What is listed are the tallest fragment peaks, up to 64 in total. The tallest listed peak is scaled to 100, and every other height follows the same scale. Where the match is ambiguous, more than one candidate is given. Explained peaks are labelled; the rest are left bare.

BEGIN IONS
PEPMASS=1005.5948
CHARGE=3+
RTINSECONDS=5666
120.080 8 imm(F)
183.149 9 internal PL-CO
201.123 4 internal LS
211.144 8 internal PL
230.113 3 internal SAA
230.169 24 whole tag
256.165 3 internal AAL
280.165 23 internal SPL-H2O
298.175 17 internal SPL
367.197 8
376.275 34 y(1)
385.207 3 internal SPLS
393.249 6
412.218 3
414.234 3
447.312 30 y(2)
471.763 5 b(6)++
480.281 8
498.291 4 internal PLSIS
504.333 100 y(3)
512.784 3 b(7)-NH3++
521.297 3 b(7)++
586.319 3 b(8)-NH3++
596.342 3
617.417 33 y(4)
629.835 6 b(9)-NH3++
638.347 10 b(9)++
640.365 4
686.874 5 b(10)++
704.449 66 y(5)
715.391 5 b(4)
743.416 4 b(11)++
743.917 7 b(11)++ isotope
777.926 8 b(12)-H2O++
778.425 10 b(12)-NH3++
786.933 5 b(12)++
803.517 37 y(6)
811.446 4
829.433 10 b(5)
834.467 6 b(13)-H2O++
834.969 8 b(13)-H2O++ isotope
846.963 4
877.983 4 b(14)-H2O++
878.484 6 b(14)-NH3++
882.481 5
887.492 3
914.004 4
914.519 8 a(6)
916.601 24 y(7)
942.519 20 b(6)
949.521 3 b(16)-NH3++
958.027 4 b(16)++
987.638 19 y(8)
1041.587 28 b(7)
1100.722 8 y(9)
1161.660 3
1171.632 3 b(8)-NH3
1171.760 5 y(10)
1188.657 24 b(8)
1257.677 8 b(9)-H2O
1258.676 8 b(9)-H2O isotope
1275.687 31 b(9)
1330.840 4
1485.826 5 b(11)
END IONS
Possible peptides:
* NQDK[TMT6plex]NIVFSPLSISAALALVSLGAK[TMT6plex]	0.99
Modifications: a TMT 6/10/11-plex tag on K4 and a TMT 6/10/11-plex tag on K25 | Formula: C131[13C]8H234N32[15N]2O39 | Bonds covered: 19 of 24 | Measured neutral mass: 3013.763 Da | Order not fixed by the main ion series: N1-K4, I13-A15

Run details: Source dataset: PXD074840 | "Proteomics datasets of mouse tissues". Material from Mus musculus was analysed. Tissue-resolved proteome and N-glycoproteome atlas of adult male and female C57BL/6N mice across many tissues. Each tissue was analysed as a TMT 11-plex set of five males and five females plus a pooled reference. Experimental condition: strain: C57BL/6N; sex: male and female mixed in TMT set. Cleavage enzyme: trypsin. The peptide ions were fragmented by HCD; the mass spectrometer was Orbitrap Exploris 240.